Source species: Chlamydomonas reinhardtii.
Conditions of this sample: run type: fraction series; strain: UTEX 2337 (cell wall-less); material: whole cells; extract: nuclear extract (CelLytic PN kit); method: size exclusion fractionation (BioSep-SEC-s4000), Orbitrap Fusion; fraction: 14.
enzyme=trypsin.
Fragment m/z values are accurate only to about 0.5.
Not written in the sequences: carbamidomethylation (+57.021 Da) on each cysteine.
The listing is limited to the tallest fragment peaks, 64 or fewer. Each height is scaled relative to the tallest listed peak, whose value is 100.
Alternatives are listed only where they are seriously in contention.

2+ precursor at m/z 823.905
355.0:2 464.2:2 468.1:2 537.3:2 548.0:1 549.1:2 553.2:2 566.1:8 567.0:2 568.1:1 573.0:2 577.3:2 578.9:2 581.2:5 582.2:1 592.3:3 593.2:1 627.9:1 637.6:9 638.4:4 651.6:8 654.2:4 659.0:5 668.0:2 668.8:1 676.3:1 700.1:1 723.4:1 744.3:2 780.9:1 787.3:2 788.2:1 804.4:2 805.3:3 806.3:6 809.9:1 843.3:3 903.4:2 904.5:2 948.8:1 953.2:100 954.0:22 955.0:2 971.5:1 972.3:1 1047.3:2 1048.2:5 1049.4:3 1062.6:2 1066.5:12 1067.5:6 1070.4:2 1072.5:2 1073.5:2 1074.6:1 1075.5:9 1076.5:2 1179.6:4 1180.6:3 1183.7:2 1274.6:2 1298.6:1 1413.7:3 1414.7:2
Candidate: SNEHIYVQVIDDSK (high)
Mods: none; Explained intensity: 22%; Bonds covered: 9 of 13; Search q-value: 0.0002; Measured neutral mass: 1645.795 Da
Identified fragments: y(4) 464.2; y(5) 577.3; y(6) 676.3; y(8) 903.4; y(9) 1066.5; y(10) 1179.6; y(11)++ 659.0; b(4) 468.1; b(5) 581.2; b(6) 744.3; b(7) 843.3; b(8) 971.5; b(9) 1070.4; b(10)++ 592.3; b(12) 1413.7; b(5) M+1 582.2; y(8) M+1 904.5; y(9) M+1 1067.5; y(10) M+1 1180.6; b(12) M+1 1414.7